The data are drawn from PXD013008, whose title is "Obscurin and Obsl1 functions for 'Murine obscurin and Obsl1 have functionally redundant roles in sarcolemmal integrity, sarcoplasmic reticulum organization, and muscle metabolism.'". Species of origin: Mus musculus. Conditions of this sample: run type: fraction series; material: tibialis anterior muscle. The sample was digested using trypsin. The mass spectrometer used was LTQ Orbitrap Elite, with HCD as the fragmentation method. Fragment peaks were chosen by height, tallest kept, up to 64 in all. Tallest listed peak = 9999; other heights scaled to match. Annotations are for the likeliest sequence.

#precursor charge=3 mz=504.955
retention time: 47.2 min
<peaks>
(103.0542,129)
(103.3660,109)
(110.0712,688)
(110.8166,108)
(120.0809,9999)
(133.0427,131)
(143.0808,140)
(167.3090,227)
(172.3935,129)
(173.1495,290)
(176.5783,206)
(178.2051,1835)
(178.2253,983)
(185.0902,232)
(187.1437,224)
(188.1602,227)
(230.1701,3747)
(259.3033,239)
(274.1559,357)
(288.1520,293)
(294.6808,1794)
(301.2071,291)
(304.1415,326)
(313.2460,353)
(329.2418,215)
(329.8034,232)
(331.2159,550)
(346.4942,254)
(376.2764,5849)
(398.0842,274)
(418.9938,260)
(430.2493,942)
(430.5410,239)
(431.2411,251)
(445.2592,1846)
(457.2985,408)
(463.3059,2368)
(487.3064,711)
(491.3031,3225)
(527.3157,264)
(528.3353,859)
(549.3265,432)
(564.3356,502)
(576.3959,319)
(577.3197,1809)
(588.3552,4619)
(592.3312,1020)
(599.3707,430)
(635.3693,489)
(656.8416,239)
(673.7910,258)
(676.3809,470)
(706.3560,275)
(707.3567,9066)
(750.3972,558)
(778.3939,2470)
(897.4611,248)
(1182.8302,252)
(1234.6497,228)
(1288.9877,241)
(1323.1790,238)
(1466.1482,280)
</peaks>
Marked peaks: 376.2764 [y1 +K(+229.16)] | 463.3059 [y2 +S] | 576.3959 [y3 +I] | 301.2071 [b1 +(+229.16)-A] | 430.2493 [b2 +E] | 577.3197 [b3 +F] | 676.3809 [b4 +V] | 549.3265 [a3] | 120.0809 [Imm-F] | 133.0427 [Imm-C(cam)] | 230.1701 [tag ion]
Call: (+229.16)-AEFVC(+57.02)TISK(+229.16)
Confidence: firm
Neutral mass: 1511.843 Da
Residues whose order the peaks leave open: C5-T6